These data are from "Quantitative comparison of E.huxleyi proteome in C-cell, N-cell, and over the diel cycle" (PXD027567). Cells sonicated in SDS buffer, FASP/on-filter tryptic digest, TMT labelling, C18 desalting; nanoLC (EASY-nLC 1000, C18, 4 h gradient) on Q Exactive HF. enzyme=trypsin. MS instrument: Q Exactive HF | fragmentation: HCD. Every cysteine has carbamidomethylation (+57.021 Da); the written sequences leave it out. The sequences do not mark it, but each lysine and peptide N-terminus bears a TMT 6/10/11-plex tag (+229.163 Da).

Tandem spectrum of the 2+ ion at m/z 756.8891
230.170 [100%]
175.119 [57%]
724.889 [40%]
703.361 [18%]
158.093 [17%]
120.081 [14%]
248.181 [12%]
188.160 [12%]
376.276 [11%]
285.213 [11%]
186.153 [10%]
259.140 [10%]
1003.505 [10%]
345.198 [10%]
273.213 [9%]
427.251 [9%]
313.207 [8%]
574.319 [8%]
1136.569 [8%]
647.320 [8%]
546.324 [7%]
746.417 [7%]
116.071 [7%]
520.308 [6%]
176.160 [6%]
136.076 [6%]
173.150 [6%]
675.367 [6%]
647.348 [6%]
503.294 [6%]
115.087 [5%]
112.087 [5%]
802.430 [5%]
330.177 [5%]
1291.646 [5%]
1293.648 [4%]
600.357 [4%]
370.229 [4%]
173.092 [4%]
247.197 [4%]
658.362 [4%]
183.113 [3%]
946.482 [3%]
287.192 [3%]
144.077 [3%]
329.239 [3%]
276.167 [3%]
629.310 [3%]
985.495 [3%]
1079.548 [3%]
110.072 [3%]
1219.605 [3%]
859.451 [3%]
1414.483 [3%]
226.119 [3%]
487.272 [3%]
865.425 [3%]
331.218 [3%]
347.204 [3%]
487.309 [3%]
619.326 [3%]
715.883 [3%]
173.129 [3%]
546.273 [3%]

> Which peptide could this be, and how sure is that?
{"M(ox)GGFEVGSGVATR": 0.99}

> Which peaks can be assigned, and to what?
175.119 y1, 276.167 y2, 347.204 y3, 503.294 y5, 647.348 y7, 746.417 y8, 1079.548 y11, 1136.569 y12, 158.093 y1-NH3, 259.140 y2-NH3, 330.177 y3-NH3, 370.229 b2-CH4SO, 427.251 b3-CH4SO, 574.319 b4-CH4SO, 703.361 b5-CH4SO, 802.430 b6-CH4SO, 859.451 b7-CH4SO, 946.482 b8-CH4SO, 1003.505 b9-CH4SO, 1219.605 b11-H2O, 724.889 precursor-CH4SO^2+, 112.087 Imm-R-NH3, 120.081 Imm-F, 230.170 cleaved tag

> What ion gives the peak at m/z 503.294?
Identity of m/z 503.294: y5 - the last 5 residues (GVATR), charge 1+.